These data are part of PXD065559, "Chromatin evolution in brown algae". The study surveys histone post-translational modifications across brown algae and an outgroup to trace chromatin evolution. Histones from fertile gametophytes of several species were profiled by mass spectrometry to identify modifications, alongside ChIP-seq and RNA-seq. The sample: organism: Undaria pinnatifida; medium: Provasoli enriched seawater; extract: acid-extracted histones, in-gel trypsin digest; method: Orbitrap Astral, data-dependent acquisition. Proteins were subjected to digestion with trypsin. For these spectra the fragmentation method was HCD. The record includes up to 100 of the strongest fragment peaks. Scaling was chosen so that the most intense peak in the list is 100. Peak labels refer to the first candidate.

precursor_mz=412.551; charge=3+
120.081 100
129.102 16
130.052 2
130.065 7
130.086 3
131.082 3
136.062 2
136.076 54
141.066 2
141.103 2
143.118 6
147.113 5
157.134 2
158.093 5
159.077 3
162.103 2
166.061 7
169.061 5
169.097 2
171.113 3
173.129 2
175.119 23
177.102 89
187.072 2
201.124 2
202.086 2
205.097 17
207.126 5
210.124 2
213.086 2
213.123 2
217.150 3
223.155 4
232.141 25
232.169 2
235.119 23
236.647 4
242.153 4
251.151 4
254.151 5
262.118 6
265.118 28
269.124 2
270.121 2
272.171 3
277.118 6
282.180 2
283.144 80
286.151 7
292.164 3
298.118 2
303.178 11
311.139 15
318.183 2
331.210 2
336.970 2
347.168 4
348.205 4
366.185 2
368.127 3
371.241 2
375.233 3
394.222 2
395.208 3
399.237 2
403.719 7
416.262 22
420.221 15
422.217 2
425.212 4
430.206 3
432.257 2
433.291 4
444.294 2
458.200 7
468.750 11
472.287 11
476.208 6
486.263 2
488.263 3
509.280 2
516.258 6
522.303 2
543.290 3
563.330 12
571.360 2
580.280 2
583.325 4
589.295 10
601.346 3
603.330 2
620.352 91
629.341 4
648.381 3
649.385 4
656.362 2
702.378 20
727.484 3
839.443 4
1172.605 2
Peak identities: 158.09 y1-NH3, 159.08 a2, 169.06 b2-H2O, 175.12 y1, 187.07 b2, 232.14 y2, 347.17 y3, 420.22 y7(2+), 458.20 y4-H2O, 468.75 y8(2+), 476.21 y4, 516.26 b5-H2O, 589.30 y5, 629.34 b6-H2O, 702.38 y6, 839.44 y7
First choice: EGLPHLIT[Formyl]DGR
Probability: 90%
Other contenders: none
Theoretical neutral mass: 1234.6306 Da; From protein: Photosystem I reaction center subunit III (psaF, A0A140G1F2); Position in protein: 121-131; Neutral mass: 1234.631 Da; Residues whose order the peaks leave open: E1-G2